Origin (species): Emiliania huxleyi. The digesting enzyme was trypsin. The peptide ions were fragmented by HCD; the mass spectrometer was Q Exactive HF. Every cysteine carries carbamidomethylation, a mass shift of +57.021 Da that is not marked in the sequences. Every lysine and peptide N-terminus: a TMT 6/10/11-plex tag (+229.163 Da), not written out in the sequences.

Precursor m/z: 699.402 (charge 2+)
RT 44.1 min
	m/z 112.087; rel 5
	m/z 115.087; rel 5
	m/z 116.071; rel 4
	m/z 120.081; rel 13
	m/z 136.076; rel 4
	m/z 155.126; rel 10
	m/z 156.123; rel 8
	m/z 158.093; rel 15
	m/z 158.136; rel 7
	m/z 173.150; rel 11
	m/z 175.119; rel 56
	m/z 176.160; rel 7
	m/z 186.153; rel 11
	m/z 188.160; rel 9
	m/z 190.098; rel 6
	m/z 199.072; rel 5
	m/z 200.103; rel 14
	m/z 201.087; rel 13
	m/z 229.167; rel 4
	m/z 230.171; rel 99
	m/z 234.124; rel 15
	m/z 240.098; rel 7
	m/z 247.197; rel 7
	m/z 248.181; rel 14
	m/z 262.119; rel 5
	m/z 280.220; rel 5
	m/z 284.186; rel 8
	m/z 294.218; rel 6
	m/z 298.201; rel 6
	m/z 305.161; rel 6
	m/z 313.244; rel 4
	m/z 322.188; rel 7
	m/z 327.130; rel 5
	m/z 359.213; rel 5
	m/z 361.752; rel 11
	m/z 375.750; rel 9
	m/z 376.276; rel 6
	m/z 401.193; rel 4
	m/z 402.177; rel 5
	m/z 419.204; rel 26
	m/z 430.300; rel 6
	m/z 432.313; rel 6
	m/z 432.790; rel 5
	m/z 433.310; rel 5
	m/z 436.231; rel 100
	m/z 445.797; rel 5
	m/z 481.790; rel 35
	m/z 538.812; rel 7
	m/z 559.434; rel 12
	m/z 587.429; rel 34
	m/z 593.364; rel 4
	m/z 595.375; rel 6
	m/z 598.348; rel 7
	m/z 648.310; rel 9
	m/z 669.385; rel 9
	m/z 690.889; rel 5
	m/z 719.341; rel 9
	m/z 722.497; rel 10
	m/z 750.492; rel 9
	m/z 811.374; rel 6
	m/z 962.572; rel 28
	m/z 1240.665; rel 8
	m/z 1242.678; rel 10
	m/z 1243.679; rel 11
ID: KYPDNFR
ID confidence: 99%
Competing matches: none
Modified residues: only the fixed ones
Elemental formula: C59[13C]8H102N14[15N]2O16
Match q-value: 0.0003
Measured neutral mass: 1396.789 Da
Labelled peaks:
immonium R-NH3: 112.087
immonium F: 120.081
immonium Y: 136.076
y1-NH3+: 158.093
y1+: 175.119
cleaved tag: 230.171
int(NF-CO): 234.124
int(NF): 262.119
y2-NH3+: 305.161
y2+: 322.188
int(PDN): 327.130
y3-NH3+: 419.204
y3+: 436.231
b4++: 481.790
b5++: 538.812
a1+: 559.434
b1+: 587.429
y5+: 648.310
parent-NH3++: 690.889
a2+: 722.497
b2+: 750.492
y6+: 811.374
b4+: 962.572